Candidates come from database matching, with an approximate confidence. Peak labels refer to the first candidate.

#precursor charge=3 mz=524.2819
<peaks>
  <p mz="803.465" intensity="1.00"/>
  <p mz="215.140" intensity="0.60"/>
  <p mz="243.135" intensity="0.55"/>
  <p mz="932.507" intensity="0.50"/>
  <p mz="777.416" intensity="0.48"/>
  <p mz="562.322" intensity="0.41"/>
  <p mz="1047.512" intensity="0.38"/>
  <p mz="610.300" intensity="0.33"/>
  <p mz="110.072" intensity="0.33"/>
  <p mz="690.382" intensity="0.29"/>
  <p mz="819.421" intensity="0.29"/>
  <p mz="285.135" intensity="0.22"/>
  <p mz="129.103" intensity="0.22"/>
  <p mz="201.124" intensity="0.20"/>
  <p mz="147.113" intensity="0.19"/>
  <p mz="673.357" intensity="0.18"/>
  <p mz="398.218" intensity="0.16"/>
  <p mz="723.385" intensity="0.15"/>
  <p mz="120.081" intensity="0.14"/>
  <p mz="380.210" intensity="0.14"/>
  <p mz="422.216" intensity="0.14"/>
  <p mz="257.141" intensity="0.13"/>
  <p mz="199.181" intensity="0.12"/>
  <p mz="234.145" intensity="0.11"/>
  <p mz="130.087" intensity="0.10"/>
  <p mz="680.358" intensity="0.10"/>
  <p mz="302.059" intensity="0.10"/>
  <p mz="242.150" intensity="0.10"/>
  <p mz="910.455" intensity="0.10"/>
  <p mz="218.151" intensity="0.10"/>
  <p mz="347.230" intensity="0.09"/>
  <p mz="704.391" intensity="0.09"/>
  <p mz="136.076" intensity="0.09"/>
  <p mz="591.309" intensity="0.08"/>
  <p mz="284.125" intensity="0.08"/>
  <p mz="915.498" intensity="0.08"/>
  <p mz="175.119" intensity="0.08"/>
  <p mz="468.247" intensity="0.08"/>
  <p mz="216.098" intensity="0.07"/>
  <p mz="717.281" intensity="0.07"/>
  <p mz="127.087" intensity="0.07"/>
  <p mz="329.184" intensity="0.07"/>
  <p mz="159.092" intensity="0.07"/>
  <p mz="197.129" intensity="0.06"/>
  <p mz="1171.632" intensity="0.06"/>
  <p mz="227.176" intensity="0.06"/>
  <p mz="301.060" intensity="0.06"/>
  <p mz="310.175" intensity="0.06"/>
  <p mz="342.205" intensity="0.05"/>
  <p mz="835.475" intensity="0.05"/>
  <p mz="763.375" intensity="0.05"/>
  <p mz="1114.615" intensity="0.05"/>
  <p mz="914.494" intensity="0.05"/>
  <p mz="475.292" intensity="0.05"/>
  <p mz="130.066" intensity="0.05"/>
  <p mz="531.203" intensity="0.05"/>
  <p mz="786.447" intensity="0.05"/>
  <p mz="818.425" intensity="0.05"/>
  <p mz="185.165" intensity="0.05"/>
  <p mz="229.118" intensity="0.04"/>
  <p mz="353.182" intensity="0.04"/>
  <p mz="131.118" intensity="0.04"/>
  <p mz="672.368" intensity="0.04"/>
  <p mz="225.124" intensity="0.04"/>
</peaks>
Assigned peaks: y1 at 147.113; y2 at 310.175; y6 at 680.358; y7 at 777.416; b2 at 285.135; b3 at 398.218; b5 at 610.300; b6 at 723.385; y1-H2O at 129.103; y1-NH3 at 130.087; y5-H2O at 591.309; b3-H2O at 380.210; a2 at 257.141; internal-PAD at 284.125; internal-PADLA at 468.247; immonium H at 110.072; immonium F at 120.081; immonium Y at 136.076
Peptide matches:
1) HFLPDIAPADLAYK (0.99)
PTMs: none | Formula: C75H111N17O20 | Theoretical neutral mass: 1569.8191 Da | Mass error: +3.0 ppm | Intensity explained: 31% | Backbone bonds with an ion: 8 of 13 | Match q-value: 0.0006 | Source protein: Thiamine-monophosphate kinase (thiL, A0A7H8UL43) | Location: 54-67 | Measured neutral mass: 1569.824 Da

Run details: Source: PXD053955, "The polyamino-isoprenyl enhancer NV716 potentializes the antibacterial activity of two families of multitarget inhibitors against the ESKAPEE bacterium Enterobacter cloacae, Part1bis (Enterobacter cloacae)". Source organism: Enterobacter cloacae. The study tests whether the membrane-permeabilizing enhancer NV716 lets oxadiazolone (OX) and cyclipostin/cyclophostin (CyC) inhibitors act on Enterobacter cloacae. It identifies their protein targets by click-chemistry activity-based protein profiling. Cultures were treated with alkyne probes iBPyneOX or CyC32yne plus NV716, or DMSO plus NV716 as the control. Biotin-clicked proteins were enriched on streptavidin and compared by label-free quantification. Sample conditions: strain: ATCC 23355; material: cell lysate; extract: streptavidin enrichment of click-labelled proteins. Digestion enzyme: trypsin. Instrument of acquisition: Q Exactive Plus. Fragment peaks have been charge-reduced to 1+ wherever their charge could be determined.